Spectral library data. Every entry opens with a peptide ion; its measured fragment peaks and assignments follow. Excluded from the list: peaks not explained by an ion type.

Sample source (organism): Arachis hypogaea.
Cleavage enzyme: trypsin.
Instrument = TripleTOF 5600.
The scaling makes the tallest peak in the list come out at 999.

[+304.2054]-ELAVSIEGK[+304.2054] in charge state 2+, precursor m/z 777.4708
(406.259 : 39) [a1];
(434.257 : 134) [b1];
(451.322 : 34) [y1];
(508.333 : 49) [y2];
(519.344 : 36) [a2];
(547.336 : 85) [b2];
(618.373 : 131) [b3];
(637.388 : 34) [y3];
(717.455 : 67) [b4];
(750.471 : 21) [y4];
(786.479 : 28) [b5-H2O];
(804.482 : 52) [b5];
(837.497 : 45) [y5];
(899.539 : 27) [b6-H2O];
(1007.598 : 41) [y7];
(1120.676 : 30) [y8];
(1553.929 : 999) [prec]
Estimated probability: 0.99